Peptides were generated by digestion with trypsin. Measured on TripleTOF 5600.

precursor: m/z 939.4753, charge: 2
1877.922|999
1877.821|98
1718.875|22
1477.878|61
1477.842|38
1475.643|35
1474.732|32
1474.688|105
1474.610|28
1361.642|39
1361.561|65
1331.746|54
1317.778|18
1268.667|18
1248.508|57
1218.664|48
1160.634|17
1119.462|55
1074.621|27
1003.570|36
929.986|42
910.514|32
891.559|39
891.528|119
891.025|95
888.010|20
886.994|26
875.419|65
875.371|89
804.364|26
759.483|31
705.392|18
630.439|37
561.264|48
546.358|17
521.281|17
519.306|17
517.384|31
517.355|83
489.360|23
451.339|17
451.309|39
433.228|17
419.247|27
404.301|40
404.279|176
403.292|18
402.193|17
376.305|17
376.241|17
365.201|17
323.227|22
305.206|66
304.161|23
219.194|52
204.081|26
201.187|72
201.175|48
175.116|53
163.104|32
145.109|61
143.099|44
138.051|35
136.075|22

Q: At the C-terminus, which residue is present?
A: Arginine, i.e. R.

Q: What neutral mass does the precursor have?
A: Applying (m/z − 1.00728) × 2 yields 1876.936 Da.

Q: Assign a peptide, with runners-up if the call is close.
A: [+304.2054]-VLLEEN[+0.9840]AGGEQEER
Certainty: 0.98

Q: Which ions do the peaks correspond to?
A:
| m/z | ion |
|---|---|
| 1877.922 | precursor |
| 404.279 | b1 |
| 1474.688 | y13 |
| 875.371 | y8 |
| 1361.561 | y12 |
| 1248.508 | y11 |
| 1119.462 | y10 |
| 175.116 | y1 |
| 561.264 | y4 |
| 630.439 | b3 |
| 1003.570 | b6 |
| 759.483 | b4 |
| 804.364 | y7 |
| 304.161 | y2 |

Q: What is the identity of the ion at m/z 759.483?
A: m/z 759.483 is labelled b4, which refers to the first 4 residues (VLLE), charge 1+.